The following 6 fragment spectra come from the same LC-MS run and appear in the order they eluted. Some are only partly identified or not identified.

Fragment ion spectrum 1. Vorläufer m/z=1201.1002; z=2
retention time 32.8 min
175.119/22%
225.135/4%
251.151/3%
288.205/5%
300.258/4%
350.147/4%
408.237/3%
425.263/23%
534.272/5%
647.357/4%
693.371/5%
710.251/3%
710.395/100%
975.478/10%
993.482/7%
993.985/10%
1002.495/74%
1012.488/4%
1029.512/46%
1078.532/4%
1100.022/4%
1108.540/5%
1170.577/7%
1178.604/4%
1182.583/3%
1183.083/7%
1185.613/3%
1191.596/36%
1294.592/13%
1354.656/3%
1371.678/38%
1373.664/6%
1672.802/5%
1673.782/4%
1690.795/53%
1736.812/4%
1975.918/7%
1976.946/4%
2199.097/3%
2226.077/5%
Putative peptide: AIPDHISHGTRADGFDGVEHLR selected as M+1
Assignment confidence: near certain, 99%
Modifications: none
Bonds covered: 11 of 21
Peak identities: {"175.119": "y1", "251.151": "internal-HI", "288.205": "y2", "350.147": "internal-PDH", "408.237": "y3-NH3", "425.263": "y3", "534.272": "b5", "647.357": "b6", "693.371": "y6-NH3", "710.395": "y6", "993.482": "y18-H2O++", "993.985": "y18-NH3++", "1002.495": "y18++", "1012.488": "y9-NH3", "1029.512": "b10", "1100.022": "y20-NH3++", "1108.540": "y20++", "1185.613": "b11", "1191.596": "prec-H2O++", "1354.656": "b13-NH3", "1371.678": "b13", "1673.782": "b16-NH3", "1690.795": "b16", "1736.812": "y16-NH3", "1975.918": "b19", "2226.077": "b21"}

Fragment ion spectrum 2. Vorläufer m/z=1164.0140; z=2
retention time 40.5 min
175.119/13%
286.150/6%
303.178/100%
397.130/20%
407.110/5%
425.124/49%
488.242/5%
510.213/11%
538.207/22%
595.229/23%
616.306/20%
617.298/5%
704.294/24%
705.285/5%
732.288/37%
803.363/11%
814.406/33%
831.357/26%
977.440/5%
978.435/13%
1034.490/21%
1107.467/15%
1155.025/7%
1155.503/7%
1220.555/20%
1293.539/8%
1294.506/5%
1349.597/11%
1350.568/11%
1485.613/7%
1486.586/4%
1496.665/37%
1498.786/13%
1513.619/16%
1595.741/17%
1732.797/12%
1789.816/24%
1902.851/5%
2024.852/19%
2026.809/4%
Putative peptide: C[Pyro-carbamidomethyl]GSHLGHVFEGEGYPTPTDQR
Assignment confidence: likely, 70%
Peak identities: {"175.119": "y1", "286.150": "y2-NH3", "303.178": "y2", "397.130": "a4", "407.110": "b4-H2O", "425.124": "b4", "510.213": "a5", "538.207": "b5", "595.229": "b6", "616.306": "y5", "704.294": "a7", "732.288": "b7", "803.363": "a8", "814.406": "y7", "831.357": "b8", "1034.490": "y9", "1107.467": "b10", "1155.503": "prec-NH3++", "1220.555": "y11", "1293.539": "b12", "1349.597": "y12", "1485.613": "a14", "1496.665": "y13", "1513.619": "b14", "1595.741": "y14", "1732.797": "y15", "1789.816": "y16", "2024.852": "b19"}

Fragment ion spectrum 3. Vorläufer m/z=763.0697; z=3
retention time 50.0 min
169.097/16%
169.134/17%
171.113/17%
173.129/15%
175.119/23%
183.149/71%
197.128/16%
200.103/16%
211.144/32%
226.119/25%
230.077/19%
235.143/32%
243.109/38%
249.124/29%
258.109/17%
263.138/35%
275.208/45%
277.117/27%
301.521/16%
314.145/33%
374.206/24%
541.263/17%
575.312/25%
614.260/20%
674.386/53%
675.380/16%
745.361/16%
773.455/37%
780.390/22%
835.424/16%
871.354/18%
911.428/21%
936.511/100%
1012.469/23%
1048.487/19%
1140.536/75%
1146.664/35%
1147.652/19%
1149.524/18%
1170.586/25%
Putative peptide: LGVDVEHDFQPIYVVNADKK selected as M+1
Assignment confidence: very likely, 90%
Modifications: none
Bonds covered: 8 of 19
Peak identities: {"171.113": "b2", "275.208": "y2", "374.206": "internal-PIY", "575.312": "y5", "674.386": "y6", "773.455": "y7", "936.511": "y8", "1012.469": "b9", "1140.536": "b10", "1146.664": "y10"}

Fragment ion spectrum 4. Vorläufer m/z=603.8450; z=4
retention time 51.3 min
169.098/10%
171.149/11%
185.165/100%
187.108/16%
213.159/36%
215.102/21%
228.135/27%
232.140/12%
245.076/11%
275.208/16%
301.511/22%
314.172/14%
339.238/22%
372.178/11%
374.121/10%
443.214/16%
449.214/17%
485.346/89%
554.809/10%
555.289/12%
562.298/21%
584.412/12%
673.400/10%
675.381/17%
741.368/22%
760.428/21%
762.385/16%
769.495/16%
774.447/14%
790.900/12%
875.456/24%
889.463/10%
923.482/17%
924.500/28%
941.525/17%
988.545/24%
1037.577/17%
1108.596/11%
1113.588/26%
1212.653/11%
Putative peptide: IVVDVPVHDIIVGN[Deamidated]GDGQVPLKK
Assignment confidence: very likely, 85%
Modifications: deamidation on N14
Bonds covered: 8 of 22
Peak identities: {"185.165": "a2", "187.108": "internal-VD-CO", "213.159": "b2", "215.102": "internal-VD", "228.135": "internal-QV", "275.208": "y2", "314.172": "internal-VVD", "339.238": "internal-PLK", "449.214": "internal-PVHD", "485.346": "y4", "562.298": "internal-PVHDI", "584.412": "y5", "675.381": "internal-PVHDII", "769.495": "y7", "924.500": "y9-NH3", "941.525": "y9", "1113.588": "y11", "1212.653": "y12"}

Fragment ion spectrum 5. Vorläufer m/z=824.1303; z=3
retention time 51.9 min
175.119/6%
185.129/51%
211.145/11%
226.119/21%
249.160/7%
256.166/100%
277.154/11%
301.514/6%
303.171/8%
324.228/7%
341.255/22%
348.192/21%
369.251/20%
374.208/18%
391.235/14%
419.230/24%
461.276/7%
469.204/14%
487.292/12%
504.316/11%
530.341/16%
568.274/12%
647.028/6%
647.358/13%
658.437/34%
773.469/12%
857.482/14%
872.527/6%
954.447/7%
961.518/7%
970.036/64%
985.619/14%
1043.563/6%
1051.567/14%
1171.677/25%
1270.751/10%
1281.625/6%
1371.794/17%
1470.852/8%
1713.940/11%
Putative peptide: LAALYPQGGEVTVADLVGK[Carboxymethyl]GAVRK
Assignment confidence: likely, 65%
Peak identities: {"185.129": "b2", "226.119": "internal-PQ", "249.160": "internal-LY-CO", "256.166": "b3", "277.154": "internal-LY", "341.255": "a4", "348.192": "internal-ALY", "369.251": "b4", "374.208": "internal-LYP", "419.230": "internal-AALY", "469.204": "internal-PQGGE", "530.341": "y5", "568.274": "internal-PQGGEV", "773.469": "y7", "857.482": "y17++", "872.527": "y8", "961.518": "y19-NH3++", "970.036": "y19++", "985.619": "y9", "1051.567": "y20++", "1171.677": "y11", "1270.751": "y12", "1371.794": "y13", "1470.852": "y14", "1713.940": "y17"}

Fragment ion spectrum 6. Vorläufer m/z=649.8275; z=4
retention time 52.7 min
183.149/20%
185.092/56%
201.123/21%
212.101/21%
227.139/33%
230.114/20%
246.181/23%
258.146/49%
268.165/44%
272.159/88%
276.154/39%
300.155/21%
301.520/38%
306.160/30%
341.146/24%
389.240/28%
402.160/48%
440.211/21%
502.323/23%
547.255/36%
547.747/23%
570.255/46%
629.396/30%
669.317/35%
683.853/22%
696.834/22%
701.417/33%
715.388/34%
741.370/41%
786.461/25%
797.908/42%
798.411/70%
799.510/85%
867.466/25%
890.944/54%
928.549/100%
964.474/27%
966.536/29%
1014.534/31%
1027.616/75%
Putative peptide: [Carbamidomethyl]-ATGDPAVFWLDEGRAHDAQLIEK
Assignment confidence: likely, 70%
Peak identities: {"212.101": "b2-H2O", "230.114": "b2", "258.146": "y2-H2O", "268.165": "internal-PAV", "276.154": "y2", "341.146": "internal-GDPA", "389.240": "y3", "402.160": "b4", "502.323": "y4", "570.255": "b6", "669.317": "b7", "683.853": "y12++", "701.417": "y6", "741.370": "y13++", "797.908": "y14++", "798.411": "y14++ isotope", "890.944": "y15++", "964.474": "y16++"}

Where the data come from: Sample species: Streptomyces peucetius subsp. caesius. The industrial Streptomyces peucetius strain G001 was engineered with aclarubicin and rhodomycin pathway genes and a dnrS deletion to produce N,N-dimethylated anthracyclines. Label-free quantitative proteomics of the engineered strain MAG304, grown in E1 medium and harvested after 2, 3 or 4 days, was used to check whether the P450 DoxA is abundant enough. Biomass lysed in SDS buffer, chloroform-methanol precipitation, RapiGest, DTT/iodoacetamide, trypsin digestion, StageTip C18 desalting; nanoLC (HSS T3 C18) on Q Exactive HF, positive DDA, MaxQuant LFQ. enzyme=trypsin. Which instrument and fragmentation? Q Exactive HF and HCD.